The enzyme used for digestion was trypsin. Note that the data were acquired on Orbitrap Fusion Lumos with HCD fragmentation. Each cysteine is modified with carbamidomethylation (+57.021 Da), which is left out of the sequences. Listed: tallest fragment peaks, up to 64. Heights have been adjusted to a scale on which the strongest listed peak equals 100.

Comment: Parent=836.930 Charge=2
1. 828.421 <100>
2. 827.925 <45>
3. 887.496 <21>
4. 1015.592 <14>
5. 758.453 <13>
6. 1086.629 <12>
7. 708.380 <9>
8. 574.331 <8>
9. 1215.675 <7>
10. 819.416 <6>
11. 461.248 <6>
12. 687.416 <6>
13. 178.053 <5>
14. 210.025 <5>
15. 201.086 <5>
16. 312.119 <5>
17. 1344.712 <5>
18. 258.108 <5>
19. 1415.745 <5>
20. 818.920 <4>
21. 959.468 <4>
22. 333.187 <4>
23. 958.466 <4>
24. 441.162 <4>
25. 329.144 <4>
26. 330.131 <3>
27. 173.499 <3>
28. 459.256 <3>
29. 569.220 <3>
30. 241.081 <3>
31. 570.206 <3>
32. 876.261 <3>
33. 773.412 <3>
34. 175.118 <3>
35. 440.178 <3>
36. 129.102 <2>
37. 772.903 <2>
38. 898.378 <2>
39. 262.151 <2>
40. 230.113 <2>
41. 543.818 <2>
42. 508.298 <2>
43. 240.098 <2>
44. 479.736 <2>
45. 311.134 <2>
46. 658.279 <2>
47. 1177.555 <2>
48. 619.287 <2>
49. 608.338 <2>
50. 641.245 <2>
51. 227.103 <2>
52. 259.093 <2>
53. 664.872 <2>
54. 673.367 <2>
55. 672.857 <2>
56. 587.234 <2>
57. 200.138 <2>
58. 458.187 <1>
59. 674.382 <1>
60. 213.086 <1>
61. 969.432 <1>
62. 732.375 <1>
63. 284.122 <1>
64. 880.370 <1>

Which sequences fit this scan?
QEAEEAKEALLQASR
Certainty: very strong

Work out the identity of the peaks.
  175.118 y1
  200.138 internal AK
  201.086 internal EA
  230.113 a2
  240.098 b2-H2O
  241.081 b2-NH3
  258.108 b2
  259.093 internal EE
  262.151 y2
  311.134 b3-H2O
  312.119 b3-NH3
  329.144 b3
  330.131 internal EAE
  333.187 y3
  440.178 b4-H2O
  441.162 b4-NH3
  458.187 b4
  461.248 y4
  508.298 y9(2+)
  543.818 y10(2+)
  569.220 b5-H2O
  570.206 b5-NH3
  574.331 y5
  587.234 b5
  608.338 y11(2+)
  641.245 b6-NH3
  672.857 y12(2+)
  687.416 y6
  708.380 y13(2+)
  758.453 y7
  772.903 y14(2+)
  773.412 y14(2+)+i
  827.925 p-H2O(2+)
  828.421 p-NH3(2+)
  887.496 y8
  898.378 b8-NH3
  1015.592 y9
  1086.629 y10
  1215.675 y11
  1344.712 y12
  1415.745 y13

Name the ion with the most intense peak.
m/z 828.421 represents p-NH3(2+), namely the whole peptide after loss of ammonia.

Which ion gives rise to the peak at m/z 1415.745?
For m/z 1415.745, the assignment is y13: the last 13 residues (AEEAKEALLQASR), charge 1+.